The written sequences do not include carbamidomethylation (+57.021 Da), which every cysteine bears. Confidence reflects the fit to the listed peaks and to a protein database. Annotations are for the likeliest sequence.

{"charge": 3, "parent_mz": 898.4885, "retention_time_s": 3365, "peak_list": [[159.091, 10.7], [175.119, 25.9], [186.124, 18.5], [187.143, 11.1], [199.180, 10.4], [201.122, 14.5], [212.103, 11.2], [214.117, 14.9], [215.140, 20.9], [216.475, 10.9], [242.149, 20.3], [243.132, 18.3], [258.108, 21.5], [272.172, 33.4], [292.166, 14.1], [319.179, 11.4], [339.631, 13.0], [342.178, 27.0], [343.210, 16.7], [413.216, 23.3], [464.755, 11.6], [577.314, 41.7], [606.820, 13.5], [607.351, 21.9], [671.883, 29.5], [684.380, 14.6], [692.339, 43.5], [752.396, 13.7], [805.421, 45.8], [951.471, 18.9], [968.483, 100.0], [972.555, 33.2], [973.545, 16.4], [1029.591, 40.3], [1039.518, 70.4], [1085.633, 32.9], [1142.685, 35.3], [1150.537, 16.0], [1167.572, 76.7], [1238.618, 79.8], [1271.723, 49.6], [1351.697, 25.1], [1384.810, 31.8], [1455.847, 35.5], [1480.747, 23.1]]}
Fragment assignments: 175.119 y1, 187.143 a2, 215.140 b2, 242.149 int(LQ), 243.132 int(EI), 258.108 int(QE), 272.172 y2, 292.166 int(YK), 343.210 y3, 413.216 int(GNLQ), 577.314 y5, 607.351 b11^2, 671.883 b12^2, 692.339 y6, 805.421 y7, 951.471 y8-17, 968.483 y8, 972.555 b9, 1039.518 y9, 1085.633 b10, 1167.572 y10, 1238.618 y11, 1351.697 y12, 1480.747 y13
Matches:
* LTYKPVVGNLQEIAQAYIDSFAPR (prob. 0.90)
Theoretical neutral mass: 2692.4225 Da
Precursor error: +7.9 ppm
Explained intensity: 67%

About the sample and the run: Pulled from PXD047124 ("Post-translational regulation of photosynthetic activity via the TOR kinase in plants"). The analysed material came from Nicotiana benthamiana. Conditions of this sample: material: leaf; treatment: biotin labelling; time: 2 h; extract: streptavidin enrichment of biotinylated proteins. Protease for the digest: trypsin. Acquired on Q Exactive with HCD.